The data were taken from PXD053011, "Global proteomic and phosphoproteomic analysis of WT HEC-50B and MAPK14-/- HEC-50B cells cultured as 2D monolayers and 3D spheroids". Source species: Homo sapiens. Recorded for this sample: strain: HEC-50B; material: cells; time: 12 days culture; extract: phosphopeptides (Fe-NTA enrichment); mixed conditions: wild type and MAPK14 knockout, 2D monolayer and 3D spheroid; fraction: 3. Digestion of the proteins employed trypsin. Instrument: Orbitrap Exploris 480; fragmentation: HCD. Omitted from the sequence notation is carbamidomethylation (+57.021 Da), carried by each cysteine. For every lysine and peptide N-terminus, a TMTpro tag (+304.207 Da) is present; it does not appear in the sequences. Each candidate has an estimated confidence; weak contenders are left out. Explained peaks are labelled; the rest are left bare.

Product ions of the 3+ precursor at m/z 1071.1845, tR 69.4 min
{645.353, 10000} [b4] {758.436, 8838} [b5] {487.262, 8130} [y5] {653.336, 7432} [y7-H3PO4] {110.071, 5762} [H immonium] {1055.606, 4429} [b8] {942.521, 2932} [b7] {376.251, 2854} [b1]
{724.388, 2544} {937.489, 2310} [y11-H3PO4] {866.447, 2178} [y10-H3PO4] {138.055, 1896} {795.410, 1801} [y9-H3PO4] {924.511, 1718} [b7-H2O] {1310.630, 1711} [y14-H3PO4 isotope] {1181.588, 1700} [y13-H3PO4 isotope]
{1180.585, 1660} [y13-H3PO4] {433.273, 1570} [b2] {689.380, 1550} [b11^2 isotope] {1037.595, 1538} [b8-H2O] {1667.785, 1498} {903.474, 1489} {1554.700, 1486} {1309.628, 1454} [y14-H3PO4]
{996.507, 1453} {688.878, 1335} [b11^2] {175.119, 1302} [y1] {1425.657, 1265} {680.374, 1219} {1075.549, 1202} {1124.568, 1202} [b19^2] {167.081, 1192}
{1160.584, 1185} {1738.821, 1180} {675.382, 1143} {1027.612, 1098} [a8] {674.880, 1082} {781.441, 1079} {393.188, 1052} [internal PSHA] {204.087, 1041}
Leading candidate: AGPDLPSLPSHALEDEGWAAAAPS[Phospho]PGSAR, 99%
Modifications: phosphorylation on S24; Backbone bonds with an ion: 10 of 28; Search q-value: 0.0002; From protein: Cdc42 effector protein 4 (CDC42EP4, Q9H3Q1); Residues: 269-297; Species: Homo sapiens; Order not shown by the fragments: P3-D4, P6-S7, P9-H11, A12-A19, A20-S24, P25-A28